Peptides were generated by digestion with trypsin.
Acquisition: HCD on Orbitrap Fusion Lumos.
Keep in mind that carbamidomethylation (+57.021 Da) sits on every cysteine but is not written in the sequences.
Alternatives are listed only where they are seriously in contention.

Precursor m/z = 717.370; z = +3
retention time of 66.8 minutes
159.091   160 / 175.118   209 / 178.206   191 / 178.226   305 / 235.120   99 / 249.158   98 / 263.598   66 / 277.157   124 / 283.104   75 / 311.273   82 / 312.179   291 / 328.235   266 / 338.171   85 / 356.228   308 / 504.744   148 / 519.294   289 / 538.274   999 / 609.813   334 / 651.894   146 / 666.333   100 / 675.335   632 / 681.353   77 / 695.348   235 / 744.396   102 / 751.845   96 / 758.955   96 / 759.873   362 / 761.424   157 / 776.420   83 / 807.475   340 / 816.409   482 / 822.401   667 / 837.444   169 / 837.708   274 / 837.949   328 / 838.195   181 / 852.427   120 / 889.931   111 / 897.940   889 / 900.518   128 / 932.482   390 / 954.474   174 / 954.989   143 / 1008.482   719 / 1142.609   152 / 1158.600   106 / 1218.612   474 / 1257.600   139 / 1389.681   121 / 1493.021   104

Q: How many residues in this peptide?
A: 16 residues.

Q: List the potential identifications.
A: K(+114.04)LYLEGNPLWFHPEHR
Match probability: 99%

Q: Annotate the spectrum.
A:
159.091  immonium W
175.118  y1
235.120  internal-HP
249.158  internal-LY-CO
277.157  internal-LY
312.179  y2
328.235  a2
338.171  y5^2
356.228  b2
504.744  y7^2
519.294  b3
538.274  y4
609.813  y9^2
675.335  y5
681.353  internal-PLWFH
695.348  y11^2
744.396  b5-NH3
759.873  y12^2
761.424  b5
816.409  y13^2
822.401  y6
897.940  y14^2
932.482  b7
954.474  y15^2
1008.482  y7
1142.609  b9
1218.612  y9
1389.681  y11

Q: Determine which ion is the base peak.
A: The ion at m/z 538.274 is y4, corresponding to the last 4 residues (PEHR), charge 1+.

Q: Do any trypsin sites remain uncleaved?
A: No missed cleavages.